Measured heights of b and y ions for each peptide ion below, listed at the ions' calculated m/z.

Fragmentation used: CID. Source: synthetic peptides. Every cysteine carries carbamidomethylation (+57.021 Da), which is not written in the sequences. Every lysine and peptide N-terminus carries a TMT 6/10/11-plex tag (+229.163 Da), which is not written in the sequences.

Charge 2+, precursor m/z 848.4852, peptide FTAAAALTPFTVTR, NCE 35
	276.167[20] y(2)
	375.235[20] y(3)
	377.239[410] b(1)
	476.283[40] y(4)
	478.286[410] b(2)
	503.290[20] y(9)++
	549.323[619] b(3)
	620.361[959] b(4)
	623.351[30] y(5)
	660.370[30] y(13)++
	691.398[969] b(5)
	720.404[709] y(6)
	762.435[959] b(6)
	821.452[490] y(7)
	875.519[779] b(7)
	934.536[649] y(8)
	976.567[969] b(8)
	1005.573[909] y(9)
	1076.610[999] y(10)
	1147.647[799] y(11)
	1218.684[619] y(12)
	1220.688[70] b(10)
	1319.732[879] y(13)
	1321.735[70] b(11)
	1420.804[10] b(12)
	1521.851[80] b(13)

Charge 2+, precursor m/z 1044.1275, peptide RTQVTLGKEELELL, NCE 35
	671.932[79] b(8)++
	687.408[26] y(10)++
	714.446[53] b(4)
	736.453[184] b(9)++
	736.942[79] y(11)++
	800.972[368] y(12)++
	815.494[131] b(5)
	857.517[237] b(11)++
	922.038[999] b(12)++
	928.578[79] b(6)
	978.580[526] b(13)++
	985.599[26] b(7)
	1159.677[79] y(8)
	1272.761[53] y(9)

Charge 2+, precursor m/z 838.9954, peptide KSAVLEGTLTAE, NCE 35
	320.145[10] y(3)
	433.229[20] y(4)
	543.850[400] b(6)++
	572.361[150] b(7)++
	587.428[60] b(1)
	591.298[20] y(6)
	622.884[999] b(8)++
	674.460[100] b(2)
	679.426[889] b(9)++
	729.950[749] b(10)++
	745.497[90] b(3)
	765.469[619] b(11)++
	844.566[170] b(4)
	957.650[160] b(5)
	1003.531[100] y(10)
	1086.692[200] b(6)
	1143.714[60] b(7)
	1244.761[80] b(8)
	1357.846[60] b(9)
	1458.893[10] b(10)

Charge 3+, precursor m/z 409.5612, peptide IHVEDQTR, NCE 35
	175.119[30] y(1)
	240.660[250] b(2)++
	276.167[80] y(2)
	290.194[160] b(3)++
	343.254[140] b(1)
	354.716[390] b(4)++
	374.185[190] y(6)++
	442.715[20] y(7)++
	476.258[40] b(6)++
	480.313[999] b(2)
	519.252[519] y(4)
	526.782[30] b(7)++
	579.382[40] b(3)
	648.295[539] y(5)
	747.363[70] y(6)

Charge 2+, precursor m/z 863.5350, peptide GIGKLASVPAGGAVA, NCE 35
	400.276[20] b(2)
	457.297[10] b(3)
	542.293[220] y(7)
	543.358[160] b(7)++
	592.892[240] b(8)++
	641.362[50] y(8)
	663.901[80] y(13)++
	676.937[20] b(10)++
	705.448[10] b(11)++
	720.443[40] y(14)++
	728.394[30] y(9)
	733.958[440] b(12)++
	769.477[390] b(13)++
	799.431[140] y(10)
	814.555[70] b(4)
	819.011[999] b(14)++
	927.639[60] b(5)
	998.676[80] b(6)
	1085.708[120] b(7)
	1184.777[420] b(8)
	1269.773[10] y(12)
	1326.794[30] y(13)

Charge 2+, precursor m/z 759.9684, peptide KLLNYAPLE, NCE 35
	261.145[20] y(2)
	358.197[160] y(3)
	429.234[30] y(4)
	464.323[200] b(4)++
	545.855[270] b(5)++
	581.373[999] b(6)++
	587.428[40] b(1)
	629.900[110] b(7)++
	686.442[230] b(8)++
	700.512[30] b(2)
	813.596[50] b(3)
	927.639[60] b(4)
	1090.703[110] b(5)
	1161.740[509] b(6)

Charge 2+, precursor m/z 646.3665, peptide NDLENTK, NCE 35
	344.213[150] b(1)
	360.708[30] y(4)++
	376.276[500] y(1)
	417.250[30] y(5)++
	459.240[999] b(2)
	474.764[130] y(6)++
	477.323[170] y(2)
	572.324[220] b(3)
	591.366[420] y(3)
	701.367[300] b(4)
	720.409[260] y(4)
	815.410[170] b(5)
	833.493[829] y(5)
	916.457[80] b(6)
	948.520[150] y(6)

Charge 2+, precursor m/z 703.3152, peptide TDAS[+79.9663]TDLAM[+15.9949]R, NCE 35
	322.154[40] y(2)
	331.218[80] b(1)
	361.679[20] y(6)++
	393.191[140] y(3)
	445.178[70] y(7)++
	446.245[769] b(2)
	480.696[10] y(8)++
	506.276[999] y(4)
	517.282[130] b(3)
	538.210[40] y(9)++
	621.302[310] y(5)
	684.280[110] b(4)
	722.350[390] y(6)
	785.328[70] b(5)
	889.349[70] y(7)
	900.355[709] b(6)
	960.386[230] y(8)
	1013.439[160] b(7)
	1075.413[30] y(9)
	1084.476[70] b(8)
	1231.511[140] b(9)

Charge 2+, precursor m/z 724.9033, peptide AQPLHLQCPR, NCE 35
	272.172[30] y(2)
	301.207[200] b(1)
	388.734[80] b(5)++
	405.706[20] y(6)++
	429.266[470] b(2)
	432.202[70] y(3)
	445.276[50] b(6)++
	462.248[20] y(7)++
	509.306[120] b(7)++
	510.774[20] y(8)++
	526.319[40] b(3)
	560.261[110] y(4)
	589.321[150] b(8)++
	637.847[40] b(9)++
	639.403[220] b(4)
	673.345[190] y(5)
	776.462[230] b(5)
	810.404[190] y(6)
	889.546[110] b(6)
	923.488[60] y(7)
	1017.604[150] b(7)
	1020.541[999] y(8)
	1148.599[170] y(9)
	1177.635[70] b(8)
	1274.688[50] b(9)